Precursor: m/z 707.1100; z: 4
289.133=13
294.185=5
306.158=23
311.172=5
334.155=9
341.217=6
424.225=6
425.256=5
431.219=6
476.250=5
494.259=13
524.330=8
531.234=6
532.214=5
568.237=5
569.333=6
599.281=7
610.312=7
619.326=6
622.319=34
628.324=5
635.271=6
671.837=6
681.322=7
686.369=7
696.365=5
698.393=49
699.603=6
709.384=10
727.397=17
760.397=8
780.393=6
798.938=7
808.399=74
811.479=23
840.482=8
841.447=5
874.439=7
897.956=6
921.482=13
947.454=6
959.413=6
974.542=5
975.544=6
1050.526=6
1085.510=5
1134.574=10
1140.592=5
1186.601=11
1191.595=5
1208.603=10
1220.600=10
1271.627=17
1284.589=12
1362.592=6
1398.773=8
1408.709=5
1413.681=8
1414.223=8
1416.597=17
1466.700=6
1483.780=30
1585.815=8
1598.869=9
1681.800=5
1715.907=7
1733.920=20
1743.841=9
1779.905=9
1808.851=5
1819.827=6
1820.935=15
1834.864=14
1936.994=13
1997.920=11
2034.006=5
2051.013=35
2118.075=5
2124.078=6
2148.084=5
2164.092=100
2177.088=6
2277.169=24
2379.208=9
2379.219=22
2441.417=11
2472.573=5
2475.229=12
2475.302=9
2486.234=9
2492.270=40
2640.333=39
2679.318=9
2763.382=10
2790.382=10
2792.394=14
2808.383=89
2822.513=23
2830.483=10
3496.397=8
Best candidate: WFNTILDDSHLLVHC(cam)YLSSLVHR - secure, 99%
Mods: carbamidomethylation on C15 | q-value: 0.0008 | Source protein: RNA helicase aquarius (Aqr, Q8CFQ3) | Location: 269-291 | Observed mass: 2824.411 Da
Peak identities: 306.158 (a2), 334.155 (b2), 476.250 (internal-FNTI), 524.330 (y4), 531.234 (b4-H2O), 532.214 (b4-NH3), 698.393 (y6), 798.938 (y13++), 811.479 (y7), 974.542 (y8), 1134.574 (y9), 1271.627 (y10), 1483.780 (y12), 1715.907 (y14-H2O), 1733.920 (y14), 1834.864 (b15-NH3), 1997.920 (b16-NH3), 2051.013 (y17), 2164.092 (y18), 2277.169 (y19), 2475.229 (y21-NH3), 2492.270 (y21)

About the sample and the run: Sample organism: Mus musculus. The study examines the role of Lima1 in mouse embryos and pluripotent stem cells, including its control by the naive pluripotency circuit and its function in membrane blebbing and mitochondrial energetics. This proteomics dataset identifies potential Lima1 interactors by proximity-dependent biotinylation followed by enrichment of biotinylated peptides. Proximity-biotinylated lysates (1 mg) digested with LysC/trypsin; biotinylated peptides enriched with anti-biotin antibody beads; C18 Stage tips; nanoElute C18 90 min gradient; timsTOF Pro positive mode PASEF. Sample details: treatment: proximity-dependent biotinylation of Lima1 interactors; extract: anti-biotin antibody enrichment of biotinylated peptides. The digesting enzyme was trypsin. Instrument used: timsTOF Pro. Peaks come from MaxQuant's processed lists, in which most multiply charged fragments are given as 1+.